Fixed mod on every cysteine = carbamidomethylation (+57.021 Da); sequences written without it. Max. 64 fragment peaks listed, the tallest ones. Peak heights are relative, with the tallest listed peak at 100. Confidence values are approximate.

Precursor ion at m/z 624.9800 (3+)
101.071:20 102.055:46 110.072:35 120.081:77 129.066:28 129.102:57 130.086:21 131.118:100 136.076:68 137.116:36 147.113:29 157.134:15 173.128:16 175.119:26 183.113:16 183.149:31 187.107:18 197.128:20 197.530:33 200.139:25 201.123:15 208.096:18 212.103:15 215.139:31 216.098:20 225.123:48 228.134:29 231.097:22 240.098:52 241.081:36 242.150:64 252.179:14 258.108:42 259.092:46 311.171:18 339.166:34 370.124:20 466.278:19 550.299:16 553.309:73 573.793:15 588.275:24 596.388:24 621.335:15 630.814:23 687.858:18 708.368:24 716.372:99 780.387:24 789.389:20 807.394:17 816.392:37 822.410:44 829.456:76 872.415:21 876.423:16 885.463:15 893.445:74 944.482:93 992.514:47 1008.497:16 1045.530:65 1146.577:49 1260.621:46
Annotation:
y5 716.372
y7 944.482
y6 829.456
y4 553.309
imm. Y 136.076
y8 1045.530
b2 242.150
y1-H2O 129.102
y9 1146.577
b2-NH3 225.123
y10 1260.621
imm. E 102.055
y13++ 816.392
y1 147.113
y10++ 630.814
y1-NH3 130.086
imm. Q 101.071
y3 466.278
y13-H2O++ 807.394
y9++ 573.793
Proposed peptide: LQEELNTTDLYSYRK (very strong)
Modified residues: none; Precursor mass error: -4.4 ppm; Backbone bonds with an ion: 10 of 14; Species: Homo sapiens; Residues the ladder does not order: L1-Q2, E3-L5, Y13-R14

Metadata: Taxon: Homo sapiens. Experimental condition: strain: HEK293; material: cells; extract: total proteome; method: SILAC labelling; fraction: 09. Protein cleavage by trypsin. Fragmentation: HCD.